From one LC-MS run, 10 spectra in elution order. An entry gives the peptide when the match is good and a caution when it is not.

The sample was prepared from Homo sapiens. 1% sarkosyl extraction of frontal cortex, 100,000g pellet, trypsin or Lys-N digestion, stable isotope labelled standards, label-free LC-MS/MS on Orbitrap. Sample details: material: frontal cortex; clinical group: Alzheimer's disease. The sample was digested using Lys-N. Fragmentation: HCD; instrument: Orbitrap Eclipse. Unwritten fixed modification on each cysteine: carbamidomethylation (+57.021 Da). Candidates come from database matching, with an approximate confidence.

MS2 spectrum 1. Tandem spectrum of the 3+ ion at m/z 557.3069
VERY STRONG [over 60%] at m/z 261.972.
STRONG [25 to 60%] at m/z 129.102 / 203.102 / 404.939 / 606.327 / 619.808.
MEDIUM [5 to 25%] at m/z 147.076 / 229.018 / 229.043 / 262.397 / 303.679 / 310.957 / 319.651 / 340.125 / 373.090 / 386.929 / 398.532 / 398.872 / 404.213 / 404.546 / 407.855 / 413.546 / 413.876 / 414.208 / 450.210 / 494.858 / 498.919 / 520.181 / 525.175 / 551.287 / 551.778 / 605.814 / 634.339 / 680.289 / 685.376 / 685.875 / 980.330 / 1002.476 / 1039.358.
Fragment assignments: no assignments
Candidate: unidentified

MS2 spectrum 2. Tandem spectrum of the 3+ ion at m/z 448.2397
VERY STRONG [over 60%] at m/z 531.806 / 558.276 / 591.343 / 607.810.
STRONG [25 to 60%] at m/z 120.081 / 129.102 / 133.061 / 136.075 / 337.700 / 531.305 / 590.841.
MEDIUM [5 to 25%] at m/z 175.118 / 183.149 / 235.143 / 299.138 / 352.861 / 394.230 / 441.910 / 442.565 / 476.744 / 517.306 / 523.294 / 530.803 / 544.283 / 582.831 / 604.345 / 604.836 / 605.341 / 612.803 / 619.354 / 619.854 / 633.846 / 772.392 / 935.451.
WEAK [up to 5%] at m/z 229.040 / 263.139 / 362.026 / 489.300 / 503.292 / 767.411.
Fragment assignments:
y1 +R: 175.12
y5^2: 337.70
y7^2 +YD: 476.74
y8^2 +Y: 558.28
y9^2 +V: 607.81
y4-NH3: 544.28
y6-NH3: 772.39
y7-NH3: 935.45
prec-NH3^3: 442.57
immonium Y: 136.08
Candidate: KVYYDLTRER
ID confidence: 0.99

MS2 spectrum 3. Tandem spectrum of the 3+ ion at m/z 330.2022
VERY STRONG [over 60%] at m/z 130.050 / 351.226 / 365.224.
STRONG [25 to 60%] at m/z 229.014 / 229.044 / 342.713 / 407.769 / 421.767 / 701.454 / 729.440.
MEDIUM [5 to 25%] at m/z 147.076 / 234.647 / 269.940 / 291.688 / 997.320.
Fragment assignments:
y1 +Q: 147.08
b5^2: 291.69
b6 +F: 729.44
b6^2: 365.22
b7^2 +L: 421.77
y1-NH3: 130.05
b4-NH3^2: 234.65
Candidate: KLRSPFLQ
ID confidence: 0.85

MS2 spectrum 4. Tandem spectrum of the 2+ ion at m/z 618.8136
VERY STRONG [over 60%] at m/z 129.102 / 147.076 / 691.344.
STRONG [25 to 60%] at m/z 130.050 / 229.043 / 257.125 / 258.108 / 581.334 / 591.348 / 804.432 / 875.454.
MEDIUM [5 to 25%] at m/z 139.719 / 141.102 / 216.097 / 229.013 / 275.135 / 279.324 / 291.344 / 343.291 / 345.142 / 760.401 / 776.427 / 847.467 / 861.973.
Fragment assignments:
y1 +Q: 147.08
y2 +Q: 275.14
b6: 691.34
b7 +L: 804.43
b8 +A: 875.45
y1-NH3: 130.05
y2-H2O: 257.13
y2-NH3: 258.11
y3-NH3: 345.14
a7: 776.43
a8: 847.47
internal SQ: 216.10
Candidate: KQDTFALASQQ
ID confidence: 0.99

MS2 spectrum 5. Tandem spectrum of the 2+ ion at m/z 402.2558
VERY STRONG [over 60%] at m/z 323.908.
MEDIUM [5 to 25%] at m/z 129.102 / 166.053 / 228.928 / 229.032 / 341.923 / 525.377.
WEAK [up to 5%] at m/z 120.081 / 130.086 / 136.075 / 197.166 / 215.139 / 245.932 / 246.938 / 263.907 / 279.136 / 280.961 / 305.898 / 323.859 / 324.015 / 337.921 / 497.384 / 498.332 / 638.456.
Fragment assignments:
y1 +M[Oxidation]: 166.05
y2 +L: 279.14
b5: 525.38
b6 +L: 638.46
y2-CH4SO: 215.14
y5-CH4SO: 498.33
a5: 497.38
Candidate: KLIVALM[Oxidation]
ID confidence: 0.45

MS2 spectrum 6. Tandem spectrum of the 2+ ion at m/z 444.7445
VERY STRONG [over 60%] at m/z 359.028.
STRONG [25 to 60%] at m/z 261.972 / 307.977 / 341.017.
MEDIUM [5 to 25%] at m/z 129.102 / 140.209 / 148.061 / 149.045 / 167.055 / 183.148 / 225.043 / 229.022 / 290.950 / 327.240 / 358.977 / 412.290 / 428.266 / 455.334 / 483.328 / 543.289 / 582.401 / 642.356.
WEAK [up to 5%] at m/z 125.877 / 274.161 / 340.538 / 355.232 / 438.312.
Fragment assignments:
y1 +E: 148.06
b3 +KIW: 428.27
b4 +D: 543.29
b5 +V: 642.36
Candidate: KIWDVVE
ID confidence: 0.70

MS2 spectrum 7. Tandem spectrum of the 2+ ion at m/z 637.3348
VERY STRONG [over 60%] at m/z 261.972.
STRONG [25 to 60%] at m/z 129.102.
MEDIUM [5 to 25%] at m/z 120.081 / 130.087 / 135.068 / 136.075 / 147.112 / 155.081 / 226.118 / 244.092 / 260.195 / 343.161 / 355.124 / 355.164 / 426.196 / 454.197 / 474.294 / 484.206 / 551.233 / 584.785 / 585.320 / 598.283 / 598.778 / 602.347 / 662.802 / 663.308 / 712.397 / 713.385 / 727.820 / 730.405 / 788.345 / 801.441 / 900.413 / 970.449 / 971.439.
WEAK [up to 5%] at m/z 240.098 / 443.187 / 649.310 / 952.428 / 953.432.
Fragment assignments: no assignments
Candidate: unassigned

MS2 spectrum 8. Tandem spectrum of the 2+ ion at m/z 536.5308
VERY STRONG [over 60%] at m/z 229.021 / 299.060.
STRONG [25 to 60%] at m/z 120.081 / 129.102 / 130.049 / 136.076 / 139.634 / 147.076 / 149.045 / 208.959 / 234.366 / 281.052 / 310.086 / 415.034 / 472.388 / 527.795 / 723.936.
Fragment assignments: no assignments
Candidate: unknown

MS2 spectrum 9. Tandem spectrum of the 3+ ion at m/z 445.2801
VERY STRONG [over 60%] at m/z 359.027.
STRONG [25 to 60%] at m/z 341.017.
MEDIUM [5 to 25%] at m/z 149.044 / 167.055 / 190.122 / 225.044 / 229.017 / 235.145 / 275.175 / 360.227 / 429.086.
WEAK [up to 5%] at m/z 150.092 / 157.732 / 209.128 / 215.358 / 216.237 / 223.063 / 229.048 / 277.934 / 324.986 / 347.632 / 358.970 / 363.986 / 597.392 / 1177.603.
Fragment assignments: no assignments
Candidate: no confident match

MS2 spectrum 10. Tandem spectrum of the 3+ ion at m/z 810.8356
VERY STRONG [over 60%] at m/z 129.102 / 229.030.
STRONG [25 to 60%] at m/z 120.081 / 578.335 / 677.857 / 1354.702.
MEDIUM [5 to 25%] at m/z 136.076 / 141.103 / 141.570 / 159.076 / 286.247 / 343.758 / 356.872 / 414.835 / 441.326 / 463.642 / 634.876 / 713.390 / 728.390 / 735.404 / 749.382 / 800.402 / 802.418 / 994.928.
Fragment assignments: no assignments
Candidate: not identified